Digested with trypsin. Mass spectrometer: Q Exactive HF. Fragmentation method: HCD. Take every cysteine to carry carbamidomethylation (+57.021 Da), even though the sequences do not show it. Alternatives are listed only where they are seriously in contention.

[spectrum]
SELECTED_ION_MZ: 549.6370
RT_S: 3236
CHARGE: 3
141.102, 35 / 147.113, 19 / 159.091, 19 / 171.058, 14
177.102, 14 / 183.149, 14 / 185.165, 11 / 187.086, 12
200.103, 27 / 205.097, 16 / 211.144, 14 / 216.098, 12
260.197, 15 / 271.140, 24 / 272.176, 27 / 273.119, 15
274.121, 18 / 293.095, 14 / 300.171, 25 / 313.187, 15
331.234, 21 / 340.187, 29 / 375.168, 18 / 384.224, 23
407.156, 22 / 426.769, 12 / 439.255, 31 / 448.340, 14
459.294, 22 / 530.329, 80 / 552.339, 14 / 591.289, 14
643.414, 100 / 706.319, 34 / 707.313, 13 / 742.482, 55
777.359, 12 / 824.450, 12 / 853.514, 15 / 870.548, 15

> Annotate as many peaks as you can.
m/z 147.113: y1
m/z 260.197: y2
m/z 331.234: y3
m/z 459.294: y4
m/z 530.329: y5
m/z 643.414: y6
m/z 742.482: y7
m/z 870.548: y8
m/z 300.171: b2
m/z 591.289: b5
m/z 706.319: b6
m/z 777.359: b7
m/z 853.514: y8-NH3
m/z 272.176: a2
m/z 177.102: int. GF-CO
m/z 200.103: int. AQ
m/z 205.097: int. GF
m/z 271.140: int. AQA
m/z 274.121: int. WS
m/z 313.187: int. IAQ
m/z 384.224: int. IAQA
m/z 407.156: int. SGFD
m/z 159.091: W immonium

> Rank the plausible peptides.
LWSGFDAQVIAQALK (very strong)